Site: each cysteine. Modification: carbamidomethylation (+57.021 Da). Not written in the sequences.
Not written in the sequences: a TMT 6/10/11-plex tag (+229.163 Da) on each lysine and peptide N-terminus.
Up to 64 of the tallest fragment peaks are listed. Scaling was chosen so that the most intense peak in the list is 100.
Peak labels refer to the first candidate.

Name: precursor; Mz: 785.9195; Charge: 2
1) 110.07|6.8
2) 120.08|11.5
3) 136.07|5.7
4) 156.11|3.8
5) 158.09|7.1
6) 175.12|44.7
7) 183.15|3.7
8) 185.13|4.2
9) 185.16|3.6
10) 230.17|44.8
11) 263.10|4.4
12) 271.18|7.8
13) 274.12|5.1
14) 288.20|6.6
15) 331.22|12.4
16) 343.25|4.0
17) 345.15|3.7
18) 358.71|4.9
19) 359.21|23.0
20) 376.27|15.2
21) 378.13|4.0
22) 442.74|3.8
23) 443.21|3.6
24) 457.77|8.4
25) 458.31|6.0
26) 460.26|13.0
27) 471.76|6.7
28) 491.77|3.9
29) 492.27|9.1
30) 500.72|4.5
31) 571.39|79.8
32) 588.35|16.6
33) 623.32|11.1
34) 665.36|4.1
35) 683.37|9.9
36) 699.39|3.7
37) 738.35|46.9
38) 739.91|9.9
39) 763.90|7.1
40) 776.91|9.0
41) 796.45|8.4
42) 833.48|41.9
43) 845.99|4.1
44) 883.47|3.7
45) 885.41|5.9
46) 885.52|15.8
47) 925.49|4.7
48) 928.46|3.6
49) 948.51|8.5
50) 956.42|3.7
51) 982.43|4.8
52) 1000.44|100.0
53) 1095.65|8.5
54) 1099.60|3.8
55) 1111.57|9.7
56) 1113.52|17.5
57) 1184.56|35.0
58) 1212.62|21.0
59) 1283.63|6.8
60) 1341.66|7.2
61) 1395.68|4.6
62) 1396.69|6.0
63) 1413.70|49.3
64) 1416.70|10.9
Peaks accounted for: [(175.12, "y1+ +R"), (288.20, "y2+ +I"), (458.31, "y4+ +AV"), (571.39, "y5+ +I"), (833.48, "y7+ +FD"), (948.51, "y8+ +D"), (1111.57, "y9+ +Y"), (1212.62, "y10+ +T"), (359.21, "b1+ +E"), (460.26, "b2+ +T"), (623.32, "b3+ +Y"), (738.35, "b4+ +D"), (885.41, "b5+ +F"), (1000.44, "b6+ +D"), (1113.52, "b7+ +I"), (1184.56, "b8+ +A"), (1283.63, "b9+ +V"), (158.09, "y1-NH3+"), (271.18, "y2-NH3+"), (982.43, "b6-H2O+"), (331.22, "a1+"), (776.91, "precursor-H2O++"), (185.13, "int. IA"), (263.10, "int. DF"), (378.13, "int. DFD"), (120.08, "imm. F"), (136.07, "imm. Y"), (230.17, "cleaved tag")]
Possible peptides:
1) ETYDFDIAVIR (0.99)
Elemental formula: C69[13C]4H112N15[15N]O22 | Monoisotopic mass: 1569.8242 Da | Explained intensity: 68% | Source protein: Coagulation factor X (F10, A0ABI7Y8P5) | Residues: 320-330 | Protein's organism: Felis catus | Precursor neutral mass: 1569.824 Da | Residues whose order the peaks leave open: none

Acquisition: Sample source (organism): Felis catus. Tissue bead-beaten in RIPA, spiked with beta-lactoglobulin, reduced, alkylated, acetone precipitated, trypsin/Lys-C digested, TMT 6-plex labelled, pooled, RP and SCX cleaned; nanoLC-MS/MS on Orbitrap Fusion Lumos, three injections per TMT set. Experimental condition: material: kidney cortex. Cleaved with trypsin. Data were collected on Orbitrap Fusion Lumos.